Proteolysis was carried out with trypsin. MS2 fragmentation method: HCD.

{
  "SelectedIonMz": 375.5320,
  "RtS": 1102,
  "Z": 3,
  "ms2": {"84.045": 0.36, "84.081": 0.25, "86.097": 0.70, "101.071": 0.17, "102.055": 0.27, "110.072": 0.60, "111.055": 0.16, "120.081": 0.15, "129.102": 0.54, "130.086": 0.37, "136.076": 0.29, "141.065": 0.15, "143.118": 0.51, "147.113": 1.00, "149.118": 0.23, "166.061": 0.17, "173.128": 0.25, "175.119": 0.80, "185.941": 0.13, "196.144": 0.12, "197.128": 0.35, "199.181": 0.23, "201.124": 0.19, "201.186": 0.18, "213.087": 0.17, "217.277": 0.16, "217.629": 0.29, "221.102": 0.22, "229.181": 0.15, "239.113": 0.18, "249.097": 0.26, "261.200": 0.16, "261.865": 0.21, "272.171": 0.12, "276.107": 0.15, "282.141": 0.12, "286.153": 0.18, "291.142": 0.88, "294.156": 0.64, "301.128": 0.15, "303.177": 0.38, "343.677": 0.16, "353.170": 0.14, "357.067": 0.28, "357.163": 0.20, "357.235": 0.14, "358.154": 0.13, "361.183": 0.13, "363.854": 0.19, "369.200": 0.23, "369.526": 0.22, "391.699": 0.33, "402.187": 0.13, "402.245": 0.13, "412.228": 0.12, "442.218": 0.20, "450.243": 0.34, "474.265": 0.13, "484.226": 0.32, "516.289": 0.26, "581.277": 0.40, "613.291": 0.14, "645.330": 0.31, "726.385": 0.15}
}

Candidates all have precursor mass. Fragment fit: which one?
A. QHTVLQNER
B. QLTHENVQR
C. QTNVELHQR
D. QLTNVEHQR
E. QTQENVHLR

(B)
Matches (b and y ions) = 1 for A, 7 for B, 2 for C, 4 for D and 1 for E.

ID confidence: 0.99
Peak annotations: {"175.119": "y1", "86.097": "L/I immonium", "110.072": "H immonium", "303.177": "y2", "84.045": "E-H2O immonium", "391.699": "y6 2+", "645.330": "y5", "102.055": "E immonium", "516.289": "y4", "369.526": "p-H2O 3+", "442.218": "y7 2+", "286.153": "y2-NH3", "101.071": "a1", "353.170": "b6-H2O 2+", "402.245": "y3"}